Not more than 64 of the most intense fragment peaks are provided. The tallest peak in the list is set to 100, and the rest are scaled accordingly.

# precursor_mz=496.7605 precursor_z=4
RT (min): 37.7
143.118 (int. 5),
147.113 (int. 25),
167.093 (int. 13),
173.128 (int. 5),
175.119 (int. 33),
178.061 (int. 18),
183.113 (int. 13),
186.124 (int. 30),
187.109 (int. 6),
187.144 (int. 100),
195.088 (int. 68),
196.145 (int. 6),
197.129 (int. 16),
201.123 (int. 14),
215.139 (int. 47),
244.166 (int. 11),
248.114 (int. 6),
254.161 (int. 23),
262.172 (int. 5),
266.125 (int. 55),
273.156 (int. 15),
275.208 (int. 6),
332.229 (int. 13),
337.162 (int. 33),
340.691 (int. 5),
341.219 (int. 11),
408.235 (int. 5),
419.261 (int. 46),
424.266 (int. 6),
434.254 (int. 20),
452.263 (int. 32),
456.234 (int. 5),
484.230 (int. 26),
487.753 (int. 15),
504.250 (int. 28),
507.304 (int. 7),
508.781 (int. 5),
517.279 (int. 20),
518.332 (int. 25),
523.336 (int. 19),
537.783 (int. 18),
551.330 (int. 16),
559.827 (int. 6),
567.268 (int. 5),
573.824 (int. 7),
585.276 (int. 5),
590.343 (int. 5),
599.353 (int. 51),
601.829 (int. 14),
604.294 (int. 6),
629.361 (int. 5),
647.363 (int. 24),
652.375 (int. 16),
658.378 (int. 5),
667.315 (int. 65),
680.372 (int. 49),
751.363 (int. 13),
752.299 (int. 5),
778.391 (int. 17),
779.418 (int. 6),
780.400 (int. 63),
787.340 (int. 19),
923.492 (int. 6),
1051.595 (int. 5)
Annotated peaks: 147.113: y1 | 275.208: y2 | 332.229: y3 | 419.261: y4 | 518.332: y5 | 599.353: y11²⁺ | 195.088: b2 | 266.125: b3 | 337.162: b4 | 484.230: b5 | 585.276: b6 | 787.340: b8 | 629.361: y6-H2O | 590.343: y11-H2O²⁺ | 248.114: b3-H2O | 567.268: b6-H2O | 167.093: a2 | 456.234: a5 | 273.156: int(SGK) | 452.263: int(PRPT) | 551.330: int(PRPTV) | 680.372: int(PRPTVE)
Candidate sequences:
#1 GHAAFTSDPRPTVEVSGKK (confidence 99%)
Modified residues: none; Chemical formula: C86H138N26O28; Precursor error: -2.3 ppm; Backbone bonds with an ion: 11 of 18; Measured neutral mass: 1983.013 Da; Residues the ladder does not order: G1-H2, S7-D8, P9-E14

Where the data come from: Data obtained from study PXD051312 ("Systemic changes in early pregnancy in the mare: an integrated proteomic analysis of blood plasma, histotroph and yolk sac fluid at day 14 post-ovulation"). Taxonomy: Equus caballus. Digestion of the proteins employed trypsin. Frag. method: HCD.